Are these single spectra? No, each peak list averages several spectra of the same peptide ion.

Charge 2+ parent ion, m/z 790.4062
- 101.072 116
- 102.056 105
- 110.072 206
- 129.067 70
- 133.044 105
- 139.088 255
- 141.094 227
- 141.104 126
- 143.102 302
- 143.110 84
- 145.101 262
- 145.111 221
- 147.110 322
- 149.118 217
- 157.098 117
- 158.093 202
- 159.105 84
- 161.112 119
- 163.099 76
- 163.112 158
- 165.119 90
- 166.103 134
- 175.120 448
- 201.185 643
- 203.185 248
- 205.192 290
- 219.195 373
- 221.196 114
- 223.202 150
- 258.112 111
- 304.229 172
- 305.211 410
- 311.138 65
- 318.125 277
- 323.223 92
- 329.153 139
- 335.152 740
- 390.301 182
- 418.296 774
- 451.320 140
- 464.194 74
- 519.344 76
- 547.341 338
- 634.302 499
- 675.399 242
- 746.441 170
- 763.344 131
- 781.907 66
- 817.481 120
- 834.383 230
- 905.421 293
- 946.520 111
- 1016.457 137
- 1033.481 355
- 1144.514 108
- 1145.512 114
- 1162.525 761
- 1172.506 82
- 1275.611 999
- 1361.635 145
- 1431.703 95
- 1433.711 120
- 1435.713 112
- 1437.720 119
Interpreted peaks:
175.120: y1+
335.152: y2+
464.194: y3+
634.302: y5+
763.344: y6+
834.383: y7+
905.421: y8+
1033.481: y9+
1162.525: y10+
418.296: b1+
547.341: b2+
675.399: b3+
746.441: b4+
817.481: b5+
946.520: b6+
158.093: y1-NH3+
318.125: y2-NH3+
1016.457: y9-NH3+
1144.514: y10-H2O+
390.301: a1+
519.344: a2+
258.112: int. EQ
311.138: int. EQA-H2O
329.153: int. EQA
101.072: immonium Q
102.056: immonium E
133.044: immonium C(cam)
305.211: tag ion
1145.512: y10-H2O+ 13C
Sequences that fit:
1. (itraq8)-IEQAAEGLEC(cam)R - 99%
PTMs: an iTRAQ 8-plex tag on the N-terminus and carbamidomethylation on C10
Chemical formula: C58[13C]7H110N19[15N]O23S
Theoretical neutral mass: 1578.7979 Da
Share of listed intensity explained: 51%
Bonds covered: 9 of 10
From protein: Alanine racemase, catabolic (dadX, P29012)
Position in protein: 176-186
Order not fixed by the main ion series: G7-L8

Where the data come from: The material is from Escherichia coli. Fragmentation method: HCD.